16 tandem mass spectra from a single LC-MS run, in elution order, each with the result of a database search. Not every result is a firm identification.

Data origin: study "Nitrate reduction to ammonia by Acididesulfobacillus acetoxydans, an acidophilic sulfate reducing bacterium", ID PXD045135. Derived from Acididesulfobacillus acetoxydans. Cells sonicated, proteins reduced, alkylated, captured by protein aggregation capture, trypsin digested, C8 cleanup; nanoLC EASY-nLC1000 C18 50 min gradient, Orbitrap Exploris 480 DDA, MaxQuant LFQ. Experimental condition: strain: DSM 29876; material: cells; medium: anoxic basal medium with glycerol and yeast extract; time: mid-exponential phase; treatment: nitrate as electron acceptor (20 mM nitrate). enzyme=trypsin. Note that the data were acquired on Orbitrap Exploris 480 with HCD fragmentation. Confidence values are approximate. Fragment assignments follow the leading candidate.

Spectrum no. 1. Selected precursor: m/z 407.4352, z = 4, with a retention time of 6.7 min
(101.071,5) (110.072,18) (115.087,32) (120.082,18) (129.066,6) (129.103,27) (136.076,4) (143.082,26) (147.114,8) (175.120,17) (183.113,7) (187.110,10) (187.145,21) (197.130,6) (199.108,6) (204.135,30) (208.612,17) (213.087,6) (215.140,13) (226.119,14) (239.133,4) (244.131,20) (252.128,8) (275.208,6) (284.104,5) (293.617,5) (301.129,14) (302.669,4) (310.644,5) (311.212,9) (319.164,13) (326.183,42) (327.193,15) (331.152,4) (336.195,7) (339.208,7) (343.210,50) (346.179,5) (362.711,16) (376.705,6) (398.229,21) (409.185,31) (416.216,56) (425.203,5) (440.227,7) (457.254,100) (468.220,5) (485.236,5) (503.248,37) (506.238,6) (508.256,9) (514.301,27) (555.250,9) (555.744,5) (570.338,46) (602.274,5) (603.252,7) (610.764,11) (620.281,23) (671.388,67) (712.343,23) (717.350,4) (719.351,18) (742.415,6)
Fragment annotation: y1 +R = 175.120, y6 = 712.343, y7 2+ +H = 425.203, y9 2+ +ME = 555.250, b2 +AG = 129.066, y10-NH3 2+ = 610.764, a2 = 101.071, H immonium = 110.072, F immonium = 120.082
Best match: AGNFQMEHPSHSER, 90%
Modifications: none
Share of listed intensity explained: 11%
Backbone bonds with an ion: 5 of 13
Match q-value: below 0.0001
Source protein: 2Fe-2S ferredoxin-type iron-sulfur binding domain protein (DEACI_1302, A0A8S0WPD4)
Probable second peptide in the scan: NPHGVDVSPDGK (3+), giving y1 = 147.114, y2 = 204.135, y3 = 319.164, y4 = 416.216, y5 = 503.248, b6 = 620.281, y7 = 717.350, b7 = 719.351

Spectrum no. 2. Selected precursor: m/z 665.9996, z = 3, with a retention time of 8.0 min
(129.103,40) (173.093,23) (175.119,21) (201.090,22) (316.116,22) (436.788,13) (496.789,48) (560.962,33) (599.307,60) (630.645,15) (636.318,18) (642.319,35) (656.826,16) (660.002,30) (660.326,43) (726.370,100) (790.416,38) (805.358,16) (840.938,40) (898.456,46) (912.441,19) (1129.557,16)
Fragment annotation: y1 +R = 175.119, y7 2+ = 496.789, y11 2+ = 726.370, y12 2+ +K = 790.416, y13 2+ +T = 840.938, y13 3+ = 560.962, y14 2+ +D = 898.456, y14 3+ = 599.307, y15 3+ +E = 642.319, b2 +AE = 201.090, b3 +D = 316.116, a2 = 173.093, precursor-H2O 3+ = 660.002, precursor-NH3 3+ = 660.326
Best match: AEDTKSEQDKYLRQER, 90%
Modifications: none
Share of listed intensity explained: 79%
Backbone bonds with an ion: 7 of 15
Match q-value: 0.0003
Source protein: Heat shock hsp20 proteins family profile (DEACI_2834, A0A8S0WZT9)

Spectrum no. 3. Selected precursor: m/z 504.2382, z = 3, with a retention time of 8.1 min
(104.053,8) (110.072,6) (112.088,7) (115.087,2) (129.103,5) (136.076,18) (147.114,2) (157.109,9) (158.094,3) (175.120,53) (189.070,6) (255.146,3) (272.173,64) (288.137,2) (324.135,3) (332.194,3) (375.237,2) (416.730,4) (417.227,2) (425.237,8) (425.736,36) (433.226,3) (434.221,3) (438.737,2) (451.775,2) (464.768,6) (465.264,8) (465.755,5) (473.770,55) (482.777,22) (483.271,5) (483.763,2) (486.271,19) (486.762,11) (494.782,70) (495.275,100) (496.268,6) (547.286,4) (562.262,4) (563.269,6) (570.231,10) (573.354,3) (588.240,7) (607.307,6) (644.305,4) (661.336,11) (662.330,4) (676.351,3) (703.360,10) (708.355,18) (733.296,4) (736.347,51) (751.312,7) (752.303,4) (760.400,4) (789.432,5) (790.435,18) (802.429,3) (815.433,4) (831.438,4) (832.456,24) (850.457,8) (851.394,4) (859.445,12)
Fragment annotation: y1 +K = 147.114, y3 +GQ = 332.194, y5 +SQ = 547.286, y6 +N = 661.336, y7 +V = 760.400, b3 +HGE = 324.135, b5 +YT = 588.240, b6 +Y = 751.312, y1-H2O = 129.103, y6-NH3 = 644.305, b5-H2O = 570.231, b6-H2O = 733.296, H immonium = 110.072, Y immonium = 136.076
Best match: HGEYTYVNSQGQK, 90%
Modifications: none
Share of listed intensity explained: 11%
Backbone bonds with an ion: 7 of 12
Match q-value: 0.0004
Source protein: Cytochrome c protein (DEACI_0674, A0A8S0Y1W4)

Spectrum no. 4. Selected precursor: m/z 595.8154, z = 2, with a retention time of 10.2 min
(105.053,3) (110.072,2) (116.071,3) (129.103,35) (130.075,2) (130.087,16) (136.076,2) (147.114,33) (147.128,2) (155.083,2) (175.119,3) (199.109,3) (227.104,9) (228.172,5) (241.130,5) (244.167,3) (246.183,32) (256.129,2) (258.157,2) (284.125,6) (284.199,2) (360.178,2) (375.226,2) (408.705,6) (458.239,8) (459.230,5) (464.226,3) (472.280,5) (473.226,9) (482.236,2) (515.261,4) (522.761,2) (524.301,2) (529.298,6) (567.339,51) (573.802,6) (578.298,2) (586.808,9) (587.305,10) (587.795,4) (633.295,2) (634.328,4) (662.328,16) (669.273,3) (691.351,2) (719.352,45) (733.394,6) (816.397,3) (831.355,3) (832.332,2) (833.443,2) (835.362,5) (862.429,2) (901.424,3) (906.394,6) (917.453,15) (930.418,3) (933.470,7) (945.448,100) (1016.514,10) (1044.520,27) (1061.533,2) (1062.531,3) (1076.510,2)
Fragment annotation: y1 +K = 147.114, y2 +V = 246.183, y3 +E = 375.226, y4 +P = 472.280, y5 +G = 529.298, y7 +GF = 733.394, y8 +E = 862.429, y9 +A = 933.470, b2 +TR = 258.157, b4 +AE = 458.239, b5 +G = 515.261, b6 +F = 662.328, b7 +G = 719.352, b7 2+ = 360.178, b8 +P = 816.397, b8 2+ = 408.705, b9 +E = 945.448, b9 2+ = 473.226, b10 +V = 1044.520, b10 2+ = 522.761, y1-H2O = 129.103, y1-NH3 = 130.087, y2-H2O = 228.172, b2-NH3 = 241.130, b9-H2O 2+ = 464.226, a7 = 691.351, a9 = 917.453, precursor-H2O 2+ = 586.808, precursor-NH3 2+ = 587.305, internal GP = 155.083, internal PE-CO = 199.109, internal PE = 227.104, internal GPE = 284.125
Best match: TRAEGFGPEVK, 99%
Modifications: none
Share of listed intensity explained: 75%
Backbone bonds with an ion: 9 of 10
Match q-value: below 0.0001
Source protein: Glutamyl-tRNA(Gln) amidotransferase subunit A (gatA, A0A8S0Y3T6)

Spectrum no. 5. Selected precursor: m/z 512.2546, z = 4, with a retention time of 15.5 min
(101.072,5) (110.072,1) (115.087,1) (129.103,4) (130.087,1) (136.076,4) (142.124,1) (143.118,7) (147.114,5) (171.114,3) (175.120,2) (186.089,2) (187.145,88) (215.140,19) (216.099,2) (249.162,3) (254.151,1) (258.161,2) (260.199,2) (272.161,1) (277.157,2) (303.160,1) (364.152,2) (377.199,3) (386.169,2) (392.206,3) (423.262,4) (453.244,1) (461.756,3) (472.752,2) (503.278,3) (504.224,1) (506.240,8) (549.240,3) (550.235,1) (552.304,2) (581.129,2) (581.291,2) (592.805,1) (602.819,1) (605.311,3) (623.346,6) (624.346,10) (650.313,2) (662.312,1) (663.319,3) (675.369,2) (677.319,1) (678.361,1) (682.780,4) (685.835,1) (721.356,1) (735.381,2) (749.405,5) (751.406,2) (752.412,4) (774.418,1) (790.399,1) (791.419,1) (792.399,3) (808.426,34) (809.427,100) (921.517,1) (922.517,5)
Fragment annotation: y1 +R = 175.120, y3 +AM = 377.199, y4 +E = 506.240, y5 +V = 605.311, y5 2+ = 303.160, b11 2+ = 592.805, b12 2+ +D = 650.313, b13 2+ +A = 685.835, b14 2+ +A = 721.356, b13-NH3 2+ = 677.319, a2 = 258.161
Best match: WVGRGNKEAADDAAVEAMR, 90%
Modifications: none
Share of listed intensity explained: 6%
Backbone bonds with an ion: 7 of 18
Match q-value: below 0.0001
Source protein: Fructose-1,6-bisphosphatase (DEACI_0376, A0A8S0W6D3)

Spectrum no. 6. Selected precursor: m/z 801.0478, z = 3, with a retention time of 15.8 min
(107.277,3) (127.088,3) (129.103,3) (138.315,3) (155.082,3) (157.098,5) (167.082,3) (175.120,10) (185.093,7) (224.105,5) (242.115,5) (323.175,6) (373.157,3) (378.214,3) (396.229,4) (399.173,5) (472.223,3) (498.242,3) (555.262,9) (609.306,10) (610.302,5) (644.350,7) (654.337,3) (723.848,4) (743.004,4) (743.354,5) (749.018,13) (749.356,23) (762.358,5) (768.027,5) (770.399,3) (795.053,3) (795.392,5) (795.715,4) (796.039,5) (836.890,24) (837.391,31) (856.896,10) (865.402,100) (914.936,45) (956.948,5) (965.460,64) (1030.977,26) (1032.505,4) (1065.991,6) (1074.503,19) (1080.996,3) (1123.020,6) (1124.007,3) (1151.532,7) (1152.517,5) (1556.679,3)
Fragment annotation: y1 +R = 175.120, y12 2+ = 609.306, y14 2+ +ND = 723.848, y16 2+ +PE = 836.890, y17 2+ +G = 865.402, y18 2+ +V = 914.936, y19 2+ +T = 965.460, y20 2+ +M = 1030.977, y21 2+ +S = 1074.503, y22 2+ +P = 1123.020, y22 3+ = 749.018, y23 2+ +G = 1151.532, y23 3+ = 768.027, b2 +VG = 157.098, b5 +PSM = 472.223, y17-NH3 2+ = 856.896, y19-NH3 2+ = 956.948, y21-NH3 2+ = 1065.991, b4-H2O = 323.175, b6-H2O = 555.262, b7-H2O = 654.337, b15-NH3 2+ = 762.358, a2 = 129.103, precursor-H2O 3+ = 795.053, internal GP-CO = 127.088, internal GP = 155.082, internal PS-H2O = 167.082, internal PS = 185.093, internal GPS-H2O = 224.105, internal GPS = 242.115, internal GPSM = 373.157, y22 3+ iso1 = 749.356, precursor-H2O 3+ iso1 = 795.392, y16 2+ iso1 = 837.391
Best match: VGPSMTVGPENDRLSGSGGQGQDR, 90%
Modifications: none
Share of listed intensity explained: 87%
Backbone bonds with an ion: 11 of 23
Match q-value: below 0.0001
Source protein: C-terminal-processing peptidase S41A (DEACI_0225, A0A8S0W684)

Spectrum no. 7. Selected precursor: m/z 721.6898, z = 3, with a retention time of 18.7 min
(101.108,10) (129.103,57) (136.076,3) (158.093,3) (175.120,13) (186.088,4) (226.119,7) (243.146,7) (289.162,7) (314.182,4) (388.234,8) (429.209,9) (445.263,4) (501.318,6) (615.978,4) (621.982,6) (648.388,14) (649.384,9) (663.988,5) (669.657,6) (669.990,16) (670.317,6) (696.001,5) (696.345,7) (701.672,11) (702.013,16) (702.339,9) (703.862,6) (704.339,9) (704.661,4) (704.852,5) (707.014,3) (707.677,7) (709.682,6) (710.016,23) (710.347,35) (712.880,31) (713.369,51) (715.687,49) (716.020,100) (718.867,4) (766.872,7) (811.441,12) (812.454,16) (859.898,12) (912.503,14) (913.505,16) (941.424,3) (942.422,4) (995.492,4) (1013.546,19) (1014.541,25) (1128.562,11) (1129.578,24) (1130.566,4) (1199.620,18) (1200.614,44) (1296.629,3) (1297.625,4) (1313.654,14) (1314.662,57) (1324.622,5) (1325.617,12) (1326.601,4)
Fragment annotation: y1 +R = 175.120, y2 +N = 289.162, y3 +R = 445.263, b2 +GQ = 186.088, b12 2+ = 766.872, b14 2+ +AD = 859.898, a2 = 158.093, precursor-H2O 3+ = 715.687, precursor-NH3 3+ = 716.020, Y immonium = 136.076
Best match: GQDRDNYIWIRDADRNR, 90%
Modifications: none
Share of listed intensity explained: 22%
Backbone bonds with an ion: 5 of 16
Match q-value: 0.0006
Source protein: Urocanate hydratase (hutU, A0A8S0W209)
Probable second peptide in the scan: KNADTTYFIVNR (2+), giving b2 = 243.146, b3 = 314.182, y3 = 388.234, b4 = 429.209, y4 = 501.318, y5 = 648.388, y8 = 1013.546, y11 = 1313.654

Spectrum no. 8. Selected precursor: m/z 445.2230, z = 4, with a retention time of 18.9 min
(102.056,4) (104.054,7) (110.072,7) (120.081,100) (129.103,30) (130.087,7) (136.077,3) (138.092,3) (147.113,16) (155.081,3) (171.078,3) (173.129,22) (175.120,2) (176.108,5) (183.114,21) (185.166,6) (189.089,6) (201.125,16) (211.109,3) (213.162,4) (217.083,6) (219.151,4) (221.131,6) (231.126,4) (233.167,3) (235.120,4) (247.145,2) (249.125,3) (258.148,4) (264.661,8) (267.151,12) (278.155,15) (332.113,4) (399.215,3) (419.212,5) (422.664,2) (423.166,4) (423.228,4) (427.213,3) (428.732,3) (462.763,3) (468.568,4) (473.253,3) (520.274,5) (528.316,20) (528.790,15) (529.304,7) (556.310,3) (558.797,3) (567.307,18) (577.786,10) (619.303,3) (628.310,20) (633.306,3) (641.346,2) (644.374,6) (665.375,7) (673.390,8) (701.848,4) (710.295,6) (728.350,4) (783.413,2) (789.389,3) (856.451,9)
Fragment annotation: y1 +K = 147.113, y5 = 528.316, y5 2+ = 264.661, y6 +H = 665.375, y8 2+ +MK = 462.763, y9 2+ +D = 520.274, y10 2+ +D = 577.786, y11 2+ +T = 628.310, y11 3+ = 419.212, y12 2+ +F = 701.848, y1-H2O = 129.103, y1-NH3 = 130.087, y2-NH3 = 258.148, y11-H2O 2+ = 619.303, b2-H2O = 211.109, a1 = 102.056, a2 = 201.125, internal PG = 155.081, internal TD-CO = 189.089, internal TD = 217.083, internal VF-CO = 219.151, internal FT-CO = 221.131, internal HP = 235.120, internal VF = 247.145, internal FT = 249.125, internal TDD = 332.113, M immonium = 104.054, H immonium = 110.072, F immonium = 120.081
Best match: EVFFTDDMKHPGVQK, 99%
Modifications: none
Share of listed intensity explained: 59%
Backbone bonds with an ion: 8 of 14
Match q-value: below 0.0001
Source protein: Sulfate adenylyltransferase (sat, A0A8S0WL52)

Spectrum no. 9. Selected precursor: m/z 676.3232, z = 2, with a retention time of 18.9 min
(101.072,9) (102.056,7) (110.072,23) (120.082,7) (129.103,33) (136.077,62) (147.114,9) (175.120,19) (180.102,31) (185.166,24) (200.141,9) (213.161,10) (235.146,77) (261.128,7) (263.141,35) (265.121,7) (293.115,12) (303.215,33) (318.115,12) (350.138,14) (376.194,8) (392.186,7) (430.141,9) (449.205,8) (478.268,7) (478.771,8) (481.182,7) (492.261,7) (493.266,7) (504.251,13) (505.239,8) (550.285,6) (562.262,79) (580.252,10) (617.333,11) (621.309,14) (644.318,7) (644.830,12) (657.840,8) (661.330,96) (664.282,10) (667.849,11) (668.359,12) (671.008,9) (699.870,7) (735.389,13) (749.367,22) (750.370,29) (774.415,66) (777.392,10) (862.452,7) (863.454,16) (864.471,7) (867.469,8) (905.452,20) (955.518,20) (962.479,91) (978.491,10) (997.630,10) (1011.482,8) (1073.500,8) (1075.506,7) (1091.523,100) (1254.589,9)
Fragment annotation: y1 +R = 175.120, y4 +SVM = 492.261, y5 +E = 621.309, y6 +Q = 749.367, y7 +L = 862.452, y9 +ND = 1091.523, b2 +LM[Oxidation] = 261.128, Q immonium = 101.072, E immonium = 102.056
Best match: LM[Oxidation]NDLQESVMR, 90%
Modifications: oxidation on M2
Share of listed intensity explained: 15%
Backbone bonds with an ion: 6 of 10
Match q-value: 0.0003
Source protein: Chemotaxis protein CheA (DEACI_0275, A0A8S0VYF8)

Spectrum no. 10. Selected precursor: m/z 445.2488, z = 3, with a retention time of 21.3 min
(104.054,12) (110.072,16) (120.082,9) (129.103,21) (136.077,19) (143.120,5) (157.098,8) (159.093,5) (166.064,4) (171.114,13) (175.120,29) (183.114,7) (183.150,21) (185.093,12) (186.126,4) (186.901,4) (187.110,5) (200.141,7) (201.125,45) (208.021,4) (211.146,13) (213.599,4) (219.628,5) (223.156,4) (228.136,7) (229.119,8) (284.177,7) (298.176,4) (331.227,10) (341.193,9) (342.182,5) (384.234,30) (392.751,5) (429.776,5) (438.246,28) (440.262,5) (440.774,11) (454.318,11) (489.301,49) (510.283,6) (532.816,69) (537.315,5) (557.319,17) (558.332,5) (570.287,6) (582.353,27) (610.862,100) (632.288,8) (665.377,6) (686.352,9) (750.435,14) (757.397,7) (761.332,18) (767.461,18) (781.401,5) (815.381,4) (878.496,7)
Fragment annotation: y2 +HK = 284.177, y3 +G = 341.193, y4 +P = 438.246, y4 2+ = 219.628, y5 +V = 537.315, y6 +Q = 665.377, y8 +NV = 878.496, b2 +DL = 229.119, b5 +NLN = 570.287, y1-H2O = 129.103, a2 = 201.125, H immonium = 110.072
Best match: DLNLNVQVPGHK, 99%
Modifications: none
Share of listed intensity explained: 20%
Backbone bonds with an ion: 8 of 11
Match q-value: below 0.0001
Source protein: Cupredoxin (DEACI_1112, A0A8S0W7A7)

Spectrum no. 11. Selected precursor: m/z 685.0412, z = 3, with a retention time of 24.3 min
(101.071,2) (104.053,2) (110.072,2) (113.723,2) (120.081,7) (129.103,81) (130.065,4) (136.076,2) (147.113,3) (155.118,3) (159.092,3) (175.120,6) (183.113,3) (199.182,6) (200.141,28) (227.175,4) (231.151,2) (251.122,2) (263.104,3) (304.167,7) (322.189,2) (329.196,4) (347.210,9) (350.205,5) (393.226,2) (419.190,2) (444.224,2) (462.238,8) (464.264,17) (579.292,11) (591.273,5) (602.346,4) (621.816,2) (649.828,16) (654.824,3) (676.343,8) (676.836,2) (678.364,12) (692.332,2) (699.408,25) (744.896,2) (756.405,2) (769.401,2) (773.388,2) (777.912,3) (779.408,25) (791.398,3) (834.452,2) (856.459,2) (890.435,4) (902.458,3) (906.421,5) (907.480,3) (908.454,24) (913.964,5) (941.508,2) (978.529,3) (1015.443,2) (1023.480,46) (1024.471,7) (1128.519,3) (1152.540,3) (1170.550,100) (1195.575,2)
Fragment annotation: y1 +K = 147.113, y6 = 602.346, y7 +P = 699.408, y7 2+ = 350.205, y14 2+ = 756.405, y16 2+ +WE = 913.964, b2 +IL = 227.175, b7 = 856.459, y1-H2O = 129.103, a2 = 199.182, Q immonium = 101.071, W immonium = 159.092
Best match: ILWEKDAQQELPPASVTK, 90%
Modifications: none
Share of listed intensity explained: 25%
Backbone bonds with an ion: 6 of 17
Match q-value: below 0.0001
Source protein: serine-type D-Ala-D-Ala carboxypeptidase (DEACI_2545, A0A8S0XY66)
Probable second peptide in the scan: AKFDETVDAAFR (2+), giving y1 = 175.120, b2 = 200.141, y2 = 322.189, b3 = 347.210, y3 = 393.226, y4 = 464.264, y5 = 579.292, b5 = 591.273, y7 = 779.408, b7 = 791.398, b8 = 906.421, y9 = 1023.480

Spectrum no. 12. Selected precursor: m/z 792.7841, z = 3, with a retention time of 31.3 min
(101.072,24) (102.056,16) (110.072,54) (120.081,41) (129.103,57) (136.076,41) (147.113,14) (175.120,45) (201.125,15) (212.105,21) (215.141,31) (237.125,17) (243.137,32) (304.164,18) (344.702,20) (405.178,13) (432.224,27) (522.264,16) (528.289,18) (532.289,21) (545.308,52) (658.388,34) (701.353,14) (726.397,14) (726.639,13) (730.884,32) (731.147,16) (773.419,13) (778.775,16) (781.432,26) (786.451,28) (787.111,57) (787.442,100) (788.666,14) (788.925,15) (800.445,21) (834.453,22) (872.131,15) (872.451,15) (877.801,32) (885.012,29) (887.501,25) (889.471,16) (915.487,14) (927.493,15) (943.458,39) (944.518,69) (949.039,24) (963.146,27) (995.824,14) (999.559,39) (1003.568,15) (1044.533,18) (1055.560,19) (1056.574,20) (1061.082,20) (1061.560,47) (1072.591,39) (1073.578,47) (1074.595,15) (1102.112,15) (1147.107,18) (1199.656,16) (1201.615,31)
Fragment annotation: y1 +R = 175.120, y4 +PPY = 532.289, y5 2+ +R = 344.702, y17 2+ = 1003.568, y18 2+ +D = 1061.082, b2-NH3 2+ = 120.081, precursor-NH3 3+ = 787.111, Q immonium = 101.072, E immonium = 102.056, H immonium = 110.072, Y immonium = 136.076, precursor-NH3 3+ iso1 = 787.442
Best match: VRDTAELLGIQHLLERPPYR, 90%
Modifications: none
Share of listed intensity explained: 26%
Backbone bonds with an ion: 5 of 19
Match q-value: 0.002
Source protein: ABC transporter (DEACI_1323, A0A8S0X4A8)

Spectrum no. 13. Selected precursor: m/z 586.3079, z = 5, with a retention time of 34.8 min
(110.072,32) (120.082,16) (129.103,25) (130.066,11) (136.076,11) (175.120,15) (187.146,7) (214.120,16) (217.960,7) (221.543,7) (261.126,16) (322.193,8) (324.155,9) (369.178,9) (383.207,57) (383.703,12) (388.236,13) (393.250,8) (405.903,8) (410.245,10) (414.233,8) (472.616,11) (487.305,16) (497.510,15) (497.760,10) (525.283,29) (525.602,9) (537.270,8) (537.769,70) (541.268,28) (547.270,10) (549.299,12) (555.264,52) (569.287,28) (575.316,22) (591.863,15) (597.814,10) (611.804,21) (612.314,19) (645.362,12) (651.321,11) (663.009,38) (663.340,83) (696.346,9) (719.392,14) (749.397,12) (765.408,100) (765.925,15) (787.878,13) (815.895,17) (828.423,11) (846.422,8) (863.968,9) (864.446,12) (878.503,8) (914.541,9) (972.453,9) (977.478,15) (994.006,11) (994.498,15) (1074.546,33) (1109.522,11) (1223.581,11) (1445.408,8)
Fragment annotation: y1 +R = 175.120, y5 = 569.287, y7 +PV = 765.408, y7 2+ = 383.207, y8 +L = 878.503, y17 2+ = 994.006, y17 3+ = 663.009, b2 +VN = 214.120, b4 +VT = 414.233, b8 = 828.423, y6-NH3 = 651.321, H immonium = 110.072, F immonium = 120.082, Y immonium = 136.076, y17 3+ iso1 = 663.340
Best match: VNVTLEDGIPYLNHAEFHLPVGEAHR, 90%
Modifications: none
Share of listed intensity explained: 38%
Backbone bonds with an ion: 8 of 25
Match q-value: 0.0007
Source protein: ABC transporter (DEACI_4028, A0A8S0Y4S8)

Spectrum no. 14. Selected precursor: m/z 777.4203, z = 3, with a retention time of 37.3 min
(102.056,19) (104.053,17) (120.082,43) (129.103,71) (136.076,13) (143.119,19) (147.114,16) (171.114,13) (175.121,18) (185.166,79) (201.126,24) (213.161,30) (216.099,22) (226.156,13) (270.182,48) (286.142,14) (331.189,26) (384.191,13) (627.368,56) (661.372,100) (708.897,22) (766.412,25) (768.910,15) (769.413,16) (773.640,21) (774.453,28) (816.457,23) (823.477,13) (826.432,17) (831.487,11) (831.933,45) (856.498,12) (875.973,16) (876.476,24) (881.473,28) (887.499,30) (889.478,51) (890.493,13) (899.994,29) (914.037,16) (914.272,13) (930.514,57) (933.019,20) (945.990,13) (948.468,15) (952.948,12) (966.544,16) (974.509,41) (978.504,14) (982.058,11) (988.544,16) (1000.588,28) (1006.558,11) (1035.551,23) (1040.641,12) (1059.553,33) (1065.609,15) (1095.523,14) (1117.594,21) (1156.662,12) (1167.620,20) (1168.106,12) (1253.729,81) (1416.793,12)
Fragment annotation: y1 +R = 175.121, y7 = 816.457, y8 +A = 887.499, y9 +L = 1000.588, y12 +PGV = 1253.729, y12 2+ = 627.368, y13 +Y = 1416.793, y13 2+ = 708.897, y14 2+ +D = 766.412, y15 2+ +M = 831.933, y16 2+ +V = 881.473, y17 2+ +E = 945.990, y18 2+ +G = 974.509, y20 2+ +GL = 1059.553, b2 +VI = 213.161, b3 +G = 270.182, a2 = 185.166, internal GEV = 286.142, E immonium = 102.056, M immonium = 104.053, Y immonium = 136.076
Best match: VIGLGEVMDYPGVLAGKEDLVR, 99%
Modifications: none
Share of listed intensity explained: 41%
Backbone bonds with an ion: 13 of 21
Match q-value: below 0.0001
Source protein: Adenine deaminase (ade, A0A8S0WR00)
Probable second peptide in the scan: SQSVKPPELVIKPVQNDMEVDIPEFLR (4+), giving b2 = 216.099, y5 = 661.372, y6 = 774.453, y7 = 889.478, y9 = 1117.594

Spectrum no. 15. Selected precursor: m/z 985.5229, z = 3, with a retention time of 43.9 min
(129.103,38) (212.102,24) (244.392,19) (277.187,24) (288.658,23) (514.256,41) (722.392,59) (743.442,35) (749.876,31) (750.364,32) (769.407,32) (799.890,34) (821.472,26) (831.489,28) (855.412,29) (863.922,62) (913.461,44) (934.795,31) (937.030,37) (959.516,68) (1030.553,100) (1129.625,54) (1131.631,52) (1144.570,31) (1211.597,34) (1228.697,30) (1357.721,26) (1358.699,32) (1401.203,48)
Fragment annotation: y6 = 743.442, y8 +ES = 959.516, y9 +A = 1030.553, y10 +V = 1129.625, y11 +V = 1228.697, y12 +E = 1357.721, b12 = 1211.597, b17 2+ = 863.922, b18 2+ +V = 913.461, b17-NH3 2+ = 855.412
Best match: LRPEGSENGSLATGEVEVVAESLDILNR, 90%
Modifications: none
Share of listed intensity explained: 43%
Backbone bonds with an ion: 7 of 27
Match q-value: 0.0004
Source protein: Aspartate--tRNA(Asp/Asn) ligase (aspS, A0A8S0WGA1)

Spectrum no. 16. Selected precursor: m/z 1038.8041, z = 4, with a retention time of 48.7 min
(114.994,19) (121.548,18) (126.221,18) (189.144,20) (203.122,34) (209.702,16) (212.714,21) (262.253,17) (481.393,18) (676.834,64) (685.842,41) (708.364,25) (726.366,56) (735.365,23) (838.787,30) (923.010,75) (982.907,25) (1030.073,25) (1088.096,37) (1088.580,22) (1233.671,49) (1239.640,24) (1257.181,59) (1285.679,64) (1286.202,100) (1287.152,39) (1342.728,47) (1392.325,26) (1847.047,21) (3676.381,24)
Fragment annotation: y11 = 1233.671, y17 2+ = 923.010, y19 2+ +TI = 1030.073, y23 2+ = 1257.181, y24 2+ +G = 1285.679, b13 2+ = 685.842, b14 2+ +V = 735.365, b13-H2O 2+ = 676.834, b14-H2O 2+ = 726.366, a2 = 203.122
Best match: MVGPDEVKDGQITVIGPELDTIPDGTKLPLGIMVDIYGR, 60%